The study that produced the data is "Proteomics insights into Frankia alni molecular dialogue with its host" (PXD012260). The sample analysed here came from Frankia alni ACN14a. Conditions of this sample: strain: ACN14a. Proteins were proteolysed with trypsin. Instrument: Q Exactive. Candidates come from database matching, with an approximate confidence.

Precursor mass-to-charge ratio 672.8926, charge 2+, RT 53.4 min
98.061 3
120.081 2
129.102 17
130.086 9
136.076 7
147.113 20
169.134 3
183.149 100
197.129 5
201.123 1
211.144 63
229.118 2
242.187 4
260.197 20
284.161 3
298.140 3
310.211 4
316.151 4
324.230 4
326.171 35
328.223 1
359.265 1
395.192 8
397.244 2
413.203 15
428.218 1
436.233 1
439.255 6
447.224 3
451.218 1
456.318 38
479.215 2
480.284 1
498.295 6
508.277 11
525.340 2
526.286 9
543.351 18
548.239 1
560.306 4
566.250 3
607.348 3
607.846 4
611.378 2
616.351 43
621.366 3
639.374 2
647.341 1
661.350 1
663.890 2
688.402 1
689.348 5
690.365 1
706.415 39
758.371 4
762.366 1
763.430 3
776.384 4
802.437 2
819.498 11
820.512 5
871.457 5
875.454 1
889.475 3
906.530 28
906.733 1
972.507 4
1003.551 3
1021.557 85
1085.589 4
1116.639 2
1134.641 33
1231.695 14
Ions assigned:
147.113,y1 +K
260.197,y2 +L
359.265,y3 +V
456.318,y4 +P
543.351,y5 +S
706.415,y6 +Y
819.498,y7 +I
906.530,y8 +S
1021.557,y9 +D
1134.641,y10 +I
1231.695,y11 +P
616.351,y11(2+)
211.144,b2 +IP
324.230,b3 +I
439.255,b4 +D
526.286,b5 +S
639.374,b6 +I
802.437,b7 +Y
889.475,b8 +S
1085.589,b10 +PV
129.102,y1-18
130.086,y1-17
242.187,y2-18
525.340,y5-18
688.402,y6-18
1003.551,y9-18
1116.639,y10-18
607.348,y11-18(2+)
508.277,b5-18
621.366,b6-18
871.457,b8-18
183.149,a2
498.295,a5
611.378,a6
663.890,precursor-18(2+)
169.134,internal-PV-28
197.129,internal-PV
201.123,internal-SI
229.118,internal-ID
284.161,internal-SPV
298.140,internal-IDS-18
310.211,internal-PVL
316.151,internal-IDS
326.171,internal-PID
397.244,internal-SPVL
413.203,internal-PIDS
447.224,internal-YSPV
451.218,internal-SIYS
479.215,internal-DSIY
689.348,internal-PIDSIY
136.076,imm(Y)
607.846,y11-18(2+) iso1
Best candidate: IPIDSIYSPVLK, 99%
Modifications: none
Formula: C64H105N13O18
Share of listed intensity explained: 93%
Protein match: DNA-directed RNA polymerase subunit alpha (rpoA, Q0RRP3)
Location: 162-173
Species: Frankia alni
Residues whose order the peaks leave open: none